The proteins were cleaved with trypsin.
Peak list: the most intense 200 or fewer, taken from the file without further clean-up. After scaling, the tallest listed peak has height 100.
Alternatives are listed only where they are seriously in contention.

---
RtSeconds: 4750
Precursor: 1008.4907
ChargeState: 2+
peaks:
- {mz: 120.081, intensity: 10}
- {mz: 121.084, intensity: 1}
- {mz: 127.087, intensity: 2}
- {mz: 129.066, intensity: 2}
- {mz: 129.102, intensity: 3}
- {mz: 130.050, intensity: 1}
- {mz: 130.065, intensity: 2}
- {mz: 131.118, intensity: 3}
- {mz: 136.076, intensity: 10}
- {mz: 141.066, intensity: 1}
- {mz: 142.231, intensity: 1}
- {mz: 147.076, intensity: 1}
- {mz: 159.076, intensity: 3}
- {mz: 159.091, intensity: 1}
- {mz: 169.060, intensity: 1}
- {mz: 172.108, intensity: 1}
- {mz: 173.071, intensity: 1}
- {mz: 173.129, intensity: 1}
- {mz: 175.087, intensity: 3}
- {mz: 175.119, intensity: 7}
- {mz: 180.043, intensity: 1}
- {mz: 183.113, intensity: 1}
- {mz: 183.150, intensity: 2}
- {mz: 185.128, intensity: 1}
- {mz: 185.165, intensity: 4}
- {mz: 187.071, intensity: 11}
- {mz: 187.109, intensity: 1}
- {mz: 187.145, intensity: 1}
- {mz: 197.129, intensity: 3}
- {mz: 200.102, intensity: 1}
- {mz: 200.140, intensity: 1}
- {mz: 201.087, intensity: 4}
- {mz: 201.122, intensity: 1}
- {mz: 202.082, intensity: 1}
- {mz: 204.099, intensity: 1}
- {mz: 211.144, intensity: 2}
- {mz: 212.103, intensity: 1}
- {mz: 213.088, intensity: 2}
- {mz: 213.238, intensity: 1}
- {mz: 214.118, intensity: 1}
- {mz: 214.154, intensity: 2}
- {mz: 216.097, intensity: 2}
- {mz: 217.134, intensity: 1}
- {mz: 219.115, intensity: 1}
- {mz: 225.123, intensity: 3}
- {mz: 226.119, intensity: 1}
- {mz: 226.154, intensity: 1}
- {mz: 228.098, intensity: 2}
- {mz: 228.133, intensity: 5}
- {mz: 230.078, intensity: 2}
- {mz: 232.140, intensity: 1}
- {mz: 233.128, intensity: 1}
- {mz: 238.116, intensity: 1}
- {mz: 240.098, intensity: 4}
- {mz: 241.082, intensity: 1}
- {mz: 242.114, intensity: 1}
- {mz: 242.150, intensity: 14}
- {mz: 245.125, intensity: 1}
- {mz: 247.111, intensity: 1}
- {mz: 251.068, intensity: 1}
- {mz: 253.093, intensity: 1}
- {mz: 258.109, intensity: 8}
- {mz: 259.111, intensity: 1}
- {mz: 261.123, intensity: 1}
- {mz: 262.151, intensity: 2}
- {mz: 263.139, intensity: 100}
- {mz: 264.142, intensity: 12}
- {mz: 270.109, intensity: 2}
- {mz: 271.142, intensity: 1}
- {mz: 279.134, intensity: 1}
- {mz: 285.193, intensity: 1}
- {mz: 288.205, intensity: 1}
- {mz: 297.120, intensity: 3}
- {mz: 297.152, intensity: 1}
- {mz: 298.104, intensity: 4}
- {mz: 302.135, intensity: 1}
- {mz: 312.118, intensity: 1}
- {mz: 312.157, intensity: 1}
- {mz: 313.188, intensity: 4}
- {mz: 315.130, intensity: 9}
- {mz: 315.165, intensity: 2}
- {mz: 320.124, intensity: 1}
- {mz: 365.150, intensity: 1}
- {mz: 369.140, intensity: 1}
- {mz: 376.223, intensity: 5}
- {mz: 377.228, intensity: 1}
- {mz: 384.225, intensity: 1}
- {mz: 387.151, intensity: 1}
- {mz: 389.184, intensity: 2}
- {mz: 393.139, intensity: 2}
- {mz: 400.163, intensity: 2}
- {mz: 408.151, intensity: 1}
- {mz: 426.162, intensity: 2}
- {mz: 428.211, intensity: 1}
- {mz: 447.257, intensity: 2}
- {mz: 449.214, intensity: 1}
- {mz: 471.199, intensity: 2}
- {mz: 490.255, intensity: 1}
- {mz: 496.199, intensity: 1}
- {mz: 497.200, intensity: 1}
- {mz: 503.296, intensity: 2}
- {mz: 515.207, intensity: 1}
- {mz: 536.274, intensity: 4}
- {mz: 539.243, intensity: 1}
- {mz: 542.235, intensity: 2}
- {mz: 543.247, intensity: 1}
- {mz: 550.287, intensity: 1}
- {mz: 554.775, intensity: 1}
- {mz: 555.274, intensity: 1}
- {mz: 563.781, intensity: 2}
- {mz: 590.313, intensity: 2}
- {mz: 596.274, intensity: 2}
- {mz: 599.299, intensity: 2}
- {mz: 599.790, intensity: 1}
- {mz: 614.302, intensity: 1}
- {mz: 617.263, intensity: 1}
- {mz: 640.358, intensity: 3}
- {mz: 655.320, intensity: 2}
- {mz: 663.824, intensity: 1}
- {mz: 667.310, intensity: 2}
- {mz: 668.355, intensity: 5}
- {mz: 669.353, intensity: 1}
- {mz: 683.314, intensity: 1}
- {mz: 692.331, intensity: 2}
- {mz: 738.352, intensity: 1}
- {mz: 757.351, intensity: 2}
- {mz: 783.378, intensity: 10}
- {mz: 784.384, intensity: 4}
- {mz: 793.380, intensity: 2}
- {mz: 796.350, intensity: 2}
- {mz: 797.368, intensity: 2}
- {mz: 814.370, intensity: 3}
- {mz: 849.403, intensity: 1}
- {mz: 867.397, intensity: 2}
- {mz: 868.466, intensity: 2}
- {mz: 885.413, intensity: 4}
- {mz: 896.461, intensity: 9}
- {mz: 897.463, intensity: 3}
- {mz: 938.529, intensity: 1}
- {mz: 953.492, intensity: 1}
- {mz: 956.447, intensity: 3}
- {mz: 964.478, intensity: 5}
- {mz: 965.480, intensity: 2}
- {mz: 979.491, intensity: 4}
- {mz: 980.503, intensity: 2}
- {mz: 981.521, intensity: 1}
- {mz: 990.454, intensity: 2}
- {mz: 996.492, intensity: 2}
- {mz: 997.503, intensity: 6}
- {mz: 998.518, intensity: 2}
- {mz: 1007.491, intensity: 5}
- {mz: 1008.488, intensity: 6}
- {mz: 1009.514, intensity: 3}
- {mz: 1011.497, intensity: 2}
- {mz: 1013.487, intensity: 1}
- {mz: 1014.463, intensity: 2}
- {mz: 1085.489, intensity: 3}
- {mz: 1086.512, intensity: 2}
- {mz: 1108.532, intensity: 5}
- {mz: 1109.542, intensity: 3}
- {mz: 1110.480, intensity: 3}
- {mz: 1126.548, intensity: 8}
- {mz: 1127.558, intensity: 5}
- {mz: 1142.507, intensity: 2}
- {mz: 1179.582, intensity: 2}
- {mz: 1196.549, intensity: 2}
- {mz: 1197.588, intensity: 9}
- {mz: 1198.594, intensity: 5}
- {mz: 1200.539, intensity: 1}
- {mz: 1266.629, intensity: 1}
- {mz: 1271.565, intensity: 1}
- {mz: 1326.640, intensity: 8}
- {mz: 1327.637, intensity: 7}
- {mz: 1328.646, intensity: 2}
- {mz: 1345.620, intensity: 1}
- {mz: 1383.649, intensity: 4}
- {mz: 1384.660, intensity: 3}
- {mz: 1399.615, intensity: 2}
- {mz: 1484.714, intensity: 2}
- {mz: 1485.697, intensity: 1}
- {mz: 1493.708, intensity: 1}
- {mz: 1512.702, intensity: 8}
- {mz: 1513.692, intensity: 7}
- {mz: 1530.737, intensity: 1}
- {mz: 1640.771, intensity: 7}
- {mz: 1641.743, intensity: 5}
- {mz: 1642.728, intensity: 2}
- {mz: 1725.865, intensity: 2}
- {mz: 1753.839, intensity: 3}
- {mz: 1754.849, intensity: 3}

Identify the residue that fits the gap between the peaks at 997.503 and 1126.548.
The gap is 129.045, which matches glutamate (E), residue mass 129.043.

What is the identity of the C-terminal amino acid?
Phenylalanine [F].

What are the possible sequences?
IQAAFHDLTEAEGEQLPF
Posterior probability: 99%

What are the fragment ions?
m/z 263.139: y2
m/z 376.223: y3
m/z 1485.697: y13
m/z 242.150: b2
m/z 313.188: b3
m/z 384.225: b4
m/z 668.355: b6
m/z 783.378: b7
m/z 896.461: b8
m/z 997.503: b9
m/z 1126.548: b10
m/z 563.781: b10(2+)
m/z 1197.588: b11
m/z 599.299: b11(2+)
m/z 1326.640: b12
m/z 663.824: b12(2+)
m/z 1383.649: b13
m/z 692.331: b13(2+)
m/z 1512.702: b14
m/z 1640.771: b15
m/z 1753.839: b16
m/z 225.123: b2-NH3
m/z 979.491: b9-H2O
m/z 490.255: b9-H2O(2+)
m/z 1108.532: b10-H2O
m/z 554.775: b10-H2O(2+)
m/z 1179.582: b11-H2O
m/z 214.154: a2
m/z 285.193: a3
m/z 640.358: a6
m/z 868.466: a8
m/z 1008.488: parent(2+)
m/z 159.076: int(EG-CO)
m/z 169.060: int(EG-H2O)
m/z 172.108: int(QA-CO)
m/z 183.150: int(LP-CO)
m/z 187.071: int(EG)
m/z 200.102: int(QA)
m/z 201.087: int(EA)
m/z 211.144: int(LP)
m/z 240.098: int(EQ-H2O)
m/z 253.093: int(HD)
m/z 258.109: int(EQ)
m/z 271.142: int(QAA)
m/z 297.120: int(GEQ-H2O)
m/z 302.135: int(TEA)
m/z 315.130: int(GEQ)
m/z 387.151: int(EAEG)
m/z 400.163: int(FHD)
m/z 428.211: int(GEQL)
m/z 471.199: int(AFHD)
m/z 120.081: imm(F)
m/z 121.084: imm(F) iso1
m/z 259.111: int(EQ) iso1
m/z 264.142: y2 iso1
m/z 377.228: y3 iso1
m/z 555.274: b10-H2O(2+) iso1
m/z 669.353: b6 iso1
m/z 784.384: b7 iso1
m/z 897.463: b8 iso1
m/z 1109.542: b10-H2O iso1
m/z 1127.558: b10 iso1
m/z 1198.594: b11 iso1
m/z 1327.637: b12 iso1
m/z 1328.646: b12 iso2
m/z 1384.660: b13 iso1
m/z 1754.849: b16 iso1

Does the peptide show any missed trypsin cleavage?
It has none.

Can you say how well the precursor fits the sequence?
Taking 1008.4891 as the calculated m/z, the error equals +1.6 ppm.

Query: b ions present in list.
b2, b3, b4, b6, b7, b8, b9, b10, b11, b12, b13, b14, b15 and b16.

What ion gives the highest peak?
The peak at m/z 263.139 comes from y2, that is, the last 2 residues (PF), charge 1+.